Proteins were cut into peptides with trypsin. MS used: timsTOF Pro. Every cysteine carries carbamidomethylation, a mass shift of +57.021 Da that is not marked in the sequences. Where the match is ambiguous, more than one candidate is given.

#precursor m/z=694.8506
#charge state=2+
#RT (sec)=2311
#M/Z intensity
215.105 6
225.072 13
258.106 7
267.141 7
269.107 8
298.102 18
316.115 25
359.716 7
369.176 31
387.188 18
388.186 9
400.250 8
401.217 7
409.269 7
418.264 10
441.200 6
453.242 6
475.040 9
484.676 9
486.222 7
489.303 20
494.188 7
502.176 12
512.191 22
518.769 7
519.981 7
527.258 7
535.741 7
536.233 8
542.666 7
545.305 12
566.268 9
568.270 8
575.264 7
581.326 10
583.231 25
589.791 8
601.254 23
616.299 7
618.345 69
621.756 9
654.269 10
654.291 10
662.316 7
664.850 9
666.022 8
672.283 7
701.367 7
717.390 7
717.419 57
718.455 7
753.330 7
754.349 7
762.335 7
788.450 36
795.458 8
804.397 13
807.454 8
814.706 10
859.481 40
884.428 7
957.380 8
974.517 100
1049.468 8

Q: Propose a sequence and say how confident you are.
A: EADVDAAVEAALSK, almost certain, 99%

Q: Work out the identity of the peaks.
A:
y4: 418.264
y5 +A: 489.303
y6 +E: 618.345
y7 +V: 717.419
y8 +A: 788.450
y9 +A: 859.481
y10 +D: 974.517
b3 +EAD: 316.115
b6 +VDA: 601.254
b7 +A: 672.283
y4-H2O: 400.250
b3-H2O: 298.102
b5-H2O: 512.191
b6-H2O: 583.231
b7-H2O: 654.269
b8-H2O: 753.330
internal DAA: 258.106